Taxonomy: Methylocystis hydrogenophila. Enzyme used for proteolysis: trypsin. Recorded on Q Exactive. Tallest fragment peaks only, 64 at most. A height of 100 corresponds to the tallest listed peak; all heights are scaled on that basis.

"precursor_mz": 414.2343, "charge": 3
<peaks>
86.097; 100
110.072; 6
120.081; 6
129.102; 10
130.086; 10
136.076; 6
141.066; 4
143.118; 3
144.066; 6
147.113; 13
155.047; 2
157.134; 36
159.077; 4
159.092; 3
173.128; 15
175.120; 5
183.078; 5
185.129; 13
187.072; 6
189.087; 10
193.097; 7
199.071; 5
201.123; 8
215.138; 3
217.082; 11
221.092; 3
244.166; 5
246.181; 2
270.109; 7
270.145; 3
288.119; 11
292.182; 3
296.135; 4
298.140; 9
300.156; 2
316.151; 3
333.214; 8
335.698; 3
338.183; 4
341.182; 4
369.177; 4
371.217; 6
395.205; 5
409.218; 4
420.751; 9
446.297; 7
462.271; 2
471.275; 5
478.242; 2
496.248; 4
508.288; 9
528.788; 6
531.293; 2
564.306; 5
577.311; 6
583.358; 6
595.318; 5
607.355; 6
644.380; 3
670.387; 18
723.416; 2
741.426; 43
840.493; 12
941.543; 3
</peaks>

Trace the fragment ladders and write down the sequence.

Neutral precursor mass: 1239.681 Da, from m/z 414.2343 at charge 3+.

In the y series, reading runs from the C-terminus and begins at water plus a proton (19.018):
y1 147.113: +128.095 = K
y2 246.181: +99.068 = V
y3 333.214: +87.033 = S
y4 446.297: +113.083 = L/I
y5 583.358: +137.061 = H
y6 670.387: +87.029 = S
y7 741.426: +71.039 = A
y8 840.493: +99.067 = V
y9 941.543: +101.050 = T
What is left from the last y ion to MH+: 299.15 = perhaps L/I + W (order unknown)

b series from the N-terminal end, starting value H+ (1.007):
b2 185.129: +184.122 = perhaps A + L/I (order unknown)
b3 300.156: +115.027 = D

Together the steps give {184.122}DTVASHLSVK, with each open stretch written as its mass. Leu and Ile weigh the same, so both are written L.

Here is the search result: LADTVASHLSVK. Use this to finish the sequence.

- LA: calculated 184.121, observed 184.122
Its calculated mass is 1239.682 Da, and the precursor gives 1239.681.

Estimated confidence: 99%
Matched peaks: 86.097 -> immonium L/I, 110.072 -> immonium H, 129.102 -> y(1)-18, 130.086 -> y(1)-17, 141.066 -> AS-18 internal, 147.113 -> y(1), 157.134 -> a(2), 159.077 -> AS internal, 173.128 -> TV-28 internal, 185.129 -> b(2), 187.072 -> AD internal, 189.087 -> DT-28 internal, 199.071 -> DT-18 internal, 201.123 -> TV internal, 215.138 -> y(4)-17(2+), 217.082 -> DT internal, 246.181 -> y(2), 270.109 -> ADT-18 internal, 288.119 -> ADT internal, 292.182 -> y(5)(2+), 296.135 -> ASH internal, 298.140 -> DTV-18 internal, 300.156 -> b(3), 316.151 -> DTV internal, 333.214 -> y(3), 335.698 -> y(6)(2+), 338.183 -> SHL internal, 371.217 -> y(7)(2+), 395.205 -> VASH internal, 409.218 -> ASHL internal, 420.751 -> y(8)(2+), 446.297 -> y(4), 462.271 -> y(9)-18(2+), 471.275 -> y(9)(2+), 528.788 -> y(10)(2+), 564.306 -> y(11)(2+), 583.358 -> y(5), 670.387 -> y(6), 723.416 -> y(7)-18, 741.426 -> y(7), 840.493 -> y(8), 941.543 -> y(9)